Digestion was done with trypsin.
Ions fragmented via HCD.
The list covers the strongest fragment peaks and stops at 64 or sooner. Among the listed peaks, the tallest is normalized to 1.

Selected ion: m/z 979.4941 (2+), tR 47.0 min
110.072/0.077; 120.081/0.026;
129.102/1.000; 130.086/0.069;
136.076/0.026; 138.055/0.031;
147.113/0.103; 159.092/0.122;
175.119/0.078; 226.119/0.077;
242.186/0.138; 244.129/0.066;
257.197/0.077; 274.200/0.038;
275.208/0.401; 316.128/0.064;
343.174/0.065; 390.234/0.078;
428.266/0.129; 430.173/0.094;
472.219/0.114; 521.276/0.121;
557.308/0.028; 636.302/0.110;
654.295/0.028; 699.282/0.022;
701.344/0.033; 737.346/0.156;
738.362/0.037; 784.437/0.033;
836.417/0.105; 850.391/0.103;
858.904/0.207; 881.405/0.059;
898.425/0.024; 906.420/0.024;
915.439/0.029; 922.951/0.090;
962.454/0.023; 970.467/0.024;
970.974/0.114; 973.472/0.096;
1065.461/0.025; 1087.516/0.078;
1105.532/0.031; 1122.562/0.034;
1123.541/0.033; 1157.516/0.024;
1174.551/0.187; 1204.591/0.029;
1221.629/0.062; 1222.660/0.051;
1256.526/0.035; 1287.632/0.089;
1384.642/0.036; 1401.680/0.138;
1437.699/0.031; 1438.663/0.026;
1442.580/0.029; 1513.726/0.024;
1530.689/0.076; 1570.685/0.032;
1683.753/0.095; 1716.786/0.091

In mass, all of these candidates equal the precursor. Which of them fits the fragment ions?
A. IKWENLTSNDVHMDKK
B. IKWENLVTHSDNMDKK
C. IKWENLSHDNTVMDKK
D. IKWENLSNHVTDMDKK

Answer: D
Tally of matched b and y ions: 17 for A, 17 for B, 19 for C and 23 for D.

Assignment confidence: secure, 99%
Ions assigned:
147.113  y1
275.208  y2
390.234  y3
521.276  y4
636.302  y5
737.346  y6
836.417  y7
973.472  y8
1087.516  y9
1174.551  y10
1287.632  y11
1401.680  y12
701.344  y12^2
1716.786  y14
858.904  y14^2
922.951  y15^2
242.186  b2
428.266  b3
557.308  b4
784.437  b6
1122.562  b9
1221.629  b10
1437.699  b12
129.102  y1-H2O
130.086  y1-NH3
257.197  y2-H2O
1157.516  y10-NH3
1384.642  y12-NH3
850.391  y14-NH3^2
1105.532  b9-NH3
970.974  parent-NH3^2
244.129  int. DK
316.128  int. WE
430.173  int. WEN
110.072  H immonium
159.092  W immonium